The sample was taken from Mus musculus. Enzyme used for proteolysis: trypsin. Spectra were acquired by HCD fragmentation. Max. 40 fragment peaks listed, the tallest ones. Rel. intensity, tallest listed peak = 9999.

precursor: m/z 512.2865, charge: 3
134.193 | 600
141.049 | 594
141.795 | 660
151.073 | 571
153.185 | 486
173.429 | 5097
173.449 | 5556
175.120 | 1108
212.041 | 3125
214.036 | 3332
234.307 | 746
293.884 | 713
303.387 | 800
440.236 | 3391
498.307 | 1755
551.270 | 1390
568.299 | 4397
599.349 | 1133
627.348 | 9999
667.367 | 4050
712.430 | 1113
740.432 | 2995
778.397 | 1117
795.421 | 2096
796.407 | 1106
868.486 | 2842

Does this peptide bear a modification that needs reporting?
Negative.

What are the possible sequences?
IRVEEIQVQHQR
Confidence: 99%
Next best: nothing close

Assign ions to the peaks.
627.348 -> b(5), 568.299 -> y(4), 667.367 -> y(5), 440.236 -> y(3), 740.432 -> b(6), 868.486 -> b(7), 795.421 -> y(6), 498.307 -> b(4), 551.270 -> y(4)-NH3, 599.349 -> a(5), 778.397 -> y(6)-NH3, 175.120 -> y(1)